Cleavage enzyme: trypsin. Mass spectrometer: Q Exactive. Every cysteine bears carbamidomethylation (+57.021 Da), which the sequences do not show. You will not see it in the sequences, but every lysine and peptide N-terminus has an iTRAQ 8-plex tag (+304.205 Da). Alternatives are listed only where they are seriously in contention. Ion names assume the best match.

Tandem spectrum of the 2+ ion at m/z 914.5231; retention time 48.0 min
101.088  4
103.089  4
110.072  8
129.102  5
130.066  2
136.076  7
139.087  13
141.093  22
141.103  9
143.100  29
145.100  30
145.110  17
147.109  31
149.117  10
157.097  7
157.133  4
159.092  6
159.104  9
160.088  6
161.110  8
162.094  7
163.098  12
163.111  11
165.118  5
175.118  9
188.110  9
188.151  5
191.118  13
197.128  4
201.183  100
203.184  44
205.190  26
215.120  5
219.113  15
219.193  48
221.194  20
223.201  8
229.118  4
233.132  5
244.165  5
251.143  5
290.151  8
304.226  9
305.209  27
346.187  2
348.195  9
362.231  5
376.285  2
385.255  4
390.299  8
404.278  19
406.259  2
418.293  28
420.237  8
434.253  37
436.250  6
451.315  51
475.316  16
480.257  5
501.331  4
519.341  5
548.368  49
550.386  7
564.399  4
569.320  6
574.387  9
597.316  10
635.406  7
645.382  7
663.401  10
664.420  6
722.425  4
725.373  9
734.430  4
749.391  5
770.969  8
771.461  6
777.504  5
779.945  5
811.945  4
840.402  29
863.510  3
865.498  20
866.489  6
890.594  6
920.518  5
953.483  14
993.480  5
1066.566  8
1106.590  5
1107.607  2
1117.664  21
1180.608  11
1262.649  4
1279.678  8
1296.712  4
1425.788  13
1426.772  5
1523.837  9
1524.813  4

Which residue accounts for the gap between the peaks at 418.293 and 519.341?
The gap comes to 101.048. The residue that fits is threonine (T), residue mass 101.048.

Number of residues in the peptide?
Its length is 12 residues.

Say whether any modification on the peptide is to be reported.
The answer is no.

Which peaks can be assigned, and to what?
y1 451.315, y2 548.368, y3 635.406, y4 722.425, b1 418.293, b2 519.341, b4 663.401, b6 863.510, b2-H2O 501.331, b4-H2O 645.382, b10-H2O 1262.649, a1 390.299, imm W 159.092, cleaved tag 305.209

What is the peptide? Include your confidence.
#1 LTGSLSGWSSPK (99%)

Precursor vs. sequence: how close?
Since the calculated m/z is 914.5249, the error works out to -1.9 ppm.

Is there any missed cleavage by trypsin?
No missed sites.

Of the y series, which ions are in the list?
y1, y2, y3 and y4.

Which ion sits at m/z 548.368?
It is y2 at m/z 548.368: the last 2 residues (PK), charge 1+.